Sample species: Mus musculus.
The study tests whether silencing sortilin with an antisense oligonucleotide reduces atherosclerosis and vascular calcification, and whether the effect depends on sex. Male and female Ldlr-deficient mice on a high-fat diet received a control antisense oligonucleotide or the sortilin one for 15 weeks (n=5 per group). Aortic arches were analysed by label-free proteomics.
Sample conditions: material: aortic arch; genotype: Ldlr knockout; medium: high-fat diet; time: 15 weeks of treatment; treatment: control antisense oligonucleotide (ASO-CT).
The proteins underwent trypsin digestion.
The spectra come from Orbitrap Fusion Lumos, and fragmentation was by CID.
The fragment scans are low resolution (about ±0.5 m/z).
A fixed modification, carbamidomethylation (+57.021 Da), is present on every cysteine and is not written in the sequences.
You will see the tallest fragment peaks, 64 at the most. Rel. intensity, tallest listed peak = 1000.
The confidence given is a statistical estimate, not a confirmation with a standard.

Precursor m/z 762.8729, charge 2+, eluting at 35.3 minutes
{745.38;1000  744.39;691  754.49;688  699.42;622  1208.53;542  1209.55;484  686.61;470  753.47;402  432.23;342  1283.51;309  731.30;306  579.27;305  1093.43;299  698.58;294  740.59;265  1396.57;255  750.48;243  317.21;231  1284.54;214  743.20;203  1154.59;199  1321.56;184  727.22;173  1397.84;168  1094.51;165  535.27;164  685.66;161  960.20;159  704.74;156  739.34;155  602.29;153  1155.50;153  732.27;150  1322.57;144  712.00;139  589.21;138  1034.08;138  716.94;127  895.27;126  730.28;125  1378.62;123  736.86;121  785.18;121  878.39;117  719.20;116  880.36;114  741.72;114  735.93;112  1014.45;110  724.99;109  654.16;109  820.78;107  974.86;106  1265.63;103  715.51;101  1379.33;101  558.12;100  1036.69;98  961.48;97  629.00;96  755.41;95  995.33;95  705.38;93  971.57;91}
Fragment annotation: y3 at 317.21 | y4 at 432.23 | y6 at 602.29 | y8 at 880.36 | y10 at 1154.59 | y11 at 1283.51 | y12 at 1396.57 | b9 at 1093.43 | b10 at 1208.53 | b11 at 1321.56 | b12 at 1378.62 | b6-NH3 at 743.20 | p-H2O(2+) at 753.47 | b9 iso1 at 1094.51 | y10 iso1 at 1155.50 | b10 iso1 at 1209.55 | y11 iso1 at 1284.54 | b11 iso1 at 1322.57
Peptide candidates: {"KLENCN[+0.9840]YAVDLGK": 0.70, "KLEN[+0.9840]CNYAVDLGK": 0.25}
Source protein: Plastin-2 (Lcp1, Q61233)
Location: 456-468